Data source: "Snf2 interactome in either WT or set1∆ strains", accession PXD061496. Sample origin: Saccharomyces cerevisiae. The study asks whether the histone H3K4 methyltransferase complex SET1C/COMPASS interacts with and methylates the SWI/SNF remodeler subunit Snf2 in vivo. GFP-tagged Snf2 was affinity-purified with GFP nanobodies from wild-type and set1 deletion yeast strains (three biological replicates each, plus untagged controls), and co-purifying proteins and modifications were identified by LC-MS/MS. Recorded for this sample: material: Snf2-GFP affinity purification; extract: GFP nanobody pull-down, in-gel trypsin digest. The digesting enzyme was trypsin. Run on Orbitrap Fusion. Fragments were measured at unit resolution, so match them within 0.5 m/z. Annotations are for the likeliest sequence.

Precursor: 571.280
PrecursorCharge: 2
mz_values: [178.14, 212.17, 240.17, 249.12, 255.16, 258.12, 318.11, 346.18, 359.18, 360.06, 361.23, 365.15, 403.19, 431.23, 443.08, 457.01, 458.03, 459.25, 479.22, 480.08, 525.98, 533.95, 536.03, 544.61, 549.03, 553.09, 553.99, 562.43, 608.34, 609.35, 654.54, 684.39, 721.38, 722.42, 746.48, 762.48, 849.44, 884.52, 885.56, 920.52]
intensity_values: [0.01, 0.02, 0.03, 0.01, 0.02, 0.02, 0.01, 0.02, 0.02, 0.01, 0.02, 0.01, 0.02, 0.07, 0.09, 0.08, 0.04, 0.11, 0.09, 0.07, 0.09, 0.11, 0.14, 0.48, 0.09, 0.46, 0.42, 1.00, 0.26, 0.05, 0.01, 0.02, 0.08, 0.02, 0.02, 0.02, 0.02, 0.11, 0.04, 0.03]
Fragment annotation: 479.22: y4, 608.34: y5 +E, 721.38: y6 +I, 361.23: y6^2, 884.52: y7 +Y, 443.08: y7^2, 258.12: b2 +E[Carbamidomethyl]A, 403.19: b3-18, 562.43: parent-18^2, 609.35: y5 iso1, 722.42: y6 iso1, 885.56: y7 iso1
Candidate sequences: {"E[Carbamidomethyl]AYIENFAK": 0.45, "[Carbamidomethyl]-EAYIENFAK": 0.15}
The peaks do not settle the modification site.
Measured neutral mass: 1140.545 Da